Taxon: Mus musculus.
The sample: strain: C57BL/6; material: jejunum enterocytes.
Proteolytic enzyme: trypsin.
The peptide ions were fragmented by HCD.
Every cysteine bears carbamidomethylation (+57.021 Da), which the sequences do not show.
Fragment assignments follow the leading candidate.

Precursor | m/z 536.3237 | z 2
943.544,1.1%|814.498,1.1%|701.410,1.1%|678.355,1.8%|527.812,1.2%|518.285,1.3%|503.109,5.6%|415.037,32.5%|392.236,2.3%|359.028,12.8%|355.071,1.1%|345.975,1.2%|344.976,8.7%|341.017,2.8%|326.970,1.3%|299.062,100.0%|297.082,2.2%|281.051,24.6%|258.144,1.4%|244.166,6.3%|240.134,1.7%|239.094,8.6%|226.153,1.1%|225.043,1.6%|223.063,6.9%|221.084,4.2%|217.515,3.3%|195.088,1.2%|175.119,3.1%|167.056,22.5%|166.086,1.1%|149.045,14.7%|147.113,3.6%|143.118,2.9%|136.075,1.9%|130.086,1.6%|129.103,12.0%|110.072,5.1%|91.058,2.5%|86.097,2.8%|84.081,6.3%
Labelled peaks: 147.113 [y1], 244.166 [y2], 701.410 [y6], 814.498 [y7], 943.544 [y8], 258.144 [b2], 129.103 [y1-H2O], 130.086 [y1-NH3], 226.153 [y2-H2O], 240.134 [b2-H2O], 527.812 [prec-NH3++], 84.081 [K-NH3 immonium], 86.097 [L/I immonium]
Call: KELSELKPK 0.90
Modifications: none | Molecular formula: C48H86N12O15 | Precursor error: -0.7 ppm | Intensity explained: 13% | Backbone bonds with an ion: 5 of 8 | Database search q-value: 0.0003 | From protein: Cysteine and histidine-rich domain-containing protein 1 (Chordc1, Q9D1P4) | Protein positions: 83-91 | Organism: Mus musculus | Residues whose order the peaks leave open: S4-K7